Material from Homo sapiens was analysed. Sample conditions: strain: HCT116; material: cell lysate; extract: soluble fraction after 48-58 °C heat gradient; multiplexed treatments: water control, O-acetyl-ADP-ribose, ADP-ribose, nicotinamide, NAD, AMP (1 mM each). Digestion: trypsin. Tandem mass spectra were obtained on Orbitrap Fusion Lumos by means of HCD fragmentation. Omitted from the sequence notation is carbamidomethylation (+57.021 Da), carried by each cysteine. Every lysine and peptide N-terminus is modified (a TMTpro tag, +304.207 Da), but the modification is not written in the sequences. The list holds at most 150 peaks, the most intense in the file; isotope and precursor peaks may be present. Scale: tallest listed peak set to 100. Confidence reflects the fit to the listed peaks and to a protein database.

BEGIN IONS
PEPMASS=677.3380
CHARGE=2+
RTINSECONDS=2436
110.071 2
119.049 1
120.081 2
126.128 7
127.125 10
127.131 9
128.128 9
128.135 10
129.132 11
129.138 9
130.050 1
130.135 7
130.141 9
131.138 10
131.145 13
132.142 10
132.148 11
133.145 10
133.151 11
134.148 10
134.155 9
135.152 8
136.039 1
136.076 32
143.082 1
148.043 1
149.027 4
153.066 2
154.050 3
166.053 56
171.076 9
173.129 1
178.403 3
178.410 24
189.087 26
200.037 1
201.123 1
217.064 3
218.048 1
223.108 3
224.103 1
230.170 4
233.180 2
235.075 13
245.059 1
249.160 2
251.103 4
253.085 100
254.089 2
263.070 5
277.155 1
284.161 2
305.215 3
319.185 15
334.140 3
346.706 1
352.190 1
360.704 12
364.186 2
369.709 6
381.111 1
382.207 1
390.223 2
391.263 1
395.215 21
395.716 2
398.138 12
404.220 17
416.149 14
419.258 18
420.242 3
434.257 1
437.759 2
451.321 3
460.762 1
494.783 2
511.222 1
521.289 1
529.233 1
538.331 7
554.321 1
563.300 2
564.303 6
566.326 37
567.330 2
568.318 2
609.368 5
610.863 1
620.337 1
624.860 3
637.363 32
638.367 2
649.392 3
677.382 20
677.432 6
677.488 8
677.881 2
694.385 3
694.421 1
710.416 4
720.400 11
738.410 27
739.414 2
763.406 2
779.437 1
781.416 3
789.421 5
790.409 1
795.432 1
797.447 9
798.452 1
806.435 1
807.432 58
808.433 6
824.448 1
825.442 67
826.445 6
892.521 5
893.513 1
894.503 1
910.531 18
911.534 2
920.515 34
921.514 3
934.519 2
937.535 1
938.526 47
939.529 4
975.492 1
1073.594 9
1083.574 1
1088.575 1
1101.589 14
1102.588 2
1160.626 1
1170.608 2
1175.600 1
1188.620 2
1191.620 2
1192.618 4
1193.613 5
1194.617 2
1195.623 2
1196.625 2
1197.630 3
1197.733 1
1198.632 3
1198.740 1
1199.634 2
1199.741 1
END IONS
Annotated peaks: y1 +M[Oxidation] = 166.053 | y2 +S = 253.085 | y3 +Y = 416.149 | y4 +L = 529.233 | b1 +N = 419.258 | b2 +F = 566.326 | b3 +A = 637.363 | b4 +T = 738.410 | b5 +S = 825.442 | b6 +L = 938.526 | b7 +Y = 1101.589 | b8 +S = 1188.620 | y1-H2O = 148.043 | y2-CH4SO = 189.087 | y2-H2O = 235.075 | y3-H2O = 398.138 | y4-H2O = 511.222 | b3-NH3 = 620.337 | b4-H2O = 720.400 | b5-H2O = 807.432 | b6-H2O = 920.515 | b7-H2O = 1083.574 | b8-H2O = 1170.608 | a1 = 391.263 | a2 = 538.331 | a3 = 609.368 | a4 = 710.416 | a5 = 797.447 | a6 = 910.531 | a7 = 1073.594 | a8 = 1160.626 | int SL-CO = 173.129 | int SL = 201.123 | int YS-CO = 223.108 | int LY-CO = 249.160 | int YS = 251.103 | int LY = 277.155 | int SLY = 364.186 | immonium F = 120.081 | immonium Y = 136.076 | cleaved tag = 305.215 | reporter = 126.128 | reporter = 127.125 | reporter = 127.131 | reporter = 128.128 | reporter = 128.135 | reporter = 129.132 | reporter = 129.138 | reporter = 130.135 | reporter = 130.141 | reporter = 131.138 | reporter = 131.145 | reporter = 132.142 | reporter = 132.148 | reporter = 133.145 | reporter = 133.151 | reporter = 134.148 | reporter = 134.155 | reporter = 135.152 | y2 isotope = 254.089 | b2 isotope = 567.330 | b3 isotope = 638.367 | b4 isotope = 739.414 | a5 isotope = 798.452 | b5-H2O isotope = 808.433 | b5 isotope = 826.445 | a6 isotope = 911.534 | b6-H2O isotope = 921.514 | b6 isotope = 939.529 | b7 isotope = 1102.588
Top hit: NFATSLYSM[Oxidation] - 99%
Molecular formula: C54[13C]7H93N11[15N]2O19S
Theoretical neutral mass: 1352.6607 Da
Mass error: +0.6 ppm
Intensity explained: 76%
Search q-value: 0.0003
From protein: Annexin A5 (ANXA5, P08758)
Protein positions: 291-299
Measured neutral mass: 1352.661 Da
Order taken from the database: none